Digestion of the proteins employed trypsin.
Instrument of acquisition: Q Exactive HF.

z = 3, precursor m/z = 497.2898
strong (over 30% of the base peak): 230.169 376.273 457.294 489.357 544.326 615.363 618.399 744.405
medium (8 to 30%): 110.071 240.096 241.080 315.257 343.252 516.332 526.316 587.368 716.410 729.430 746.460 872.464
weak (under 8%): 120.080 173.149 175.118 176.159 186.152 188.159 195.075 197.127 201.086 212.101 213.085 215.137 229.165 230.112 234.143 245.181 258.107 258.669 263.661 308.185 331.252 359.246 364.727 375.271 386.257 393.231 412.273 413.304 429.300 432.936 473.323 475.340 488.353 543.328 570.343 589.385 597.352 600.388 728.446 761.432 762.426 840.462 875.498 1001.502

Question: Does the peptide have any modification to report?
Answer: Yes: a TMT 6/10/11-plex tag on the N-terminus and a TMT 6/10/11-plex tag on K9.

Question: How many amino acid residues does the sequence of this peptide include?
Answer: The peptide is 9 residues long.

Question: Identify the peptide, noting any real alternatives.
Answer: [TMT6plex]-INSAEQEIK[TMT6plex], 99%

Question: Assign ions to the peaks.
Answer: y1 = 376.273; y2 = 489.357; y2^2+ = 245.181; y3 = 618.399; y4 = 746.460; y5 = 875.498; b1 = 343.252; b2 = 457.294; b3 = 544.326; b4 = 615.363; b5 = 744.405; b6 = 872.464; b7 = 1001.502; y1-NH3 = 359.246; y3-H2O = 600.388; y4-H2O = 728.446; y4-NH3 = 729.430; y4-H2O^2+ = 364.727; b3-H2O = 526.316; b4-H2O = 597.352; a1 = 315.257; a2 = 429.300; a3 = 516.332; a4 = 587.368; a5 = 716.410; AE internal = 201.086; EQ-CO internal = 230.112; EQ-H2O internal = 240.096; EQ internal = 258.107; tag ion = 230.169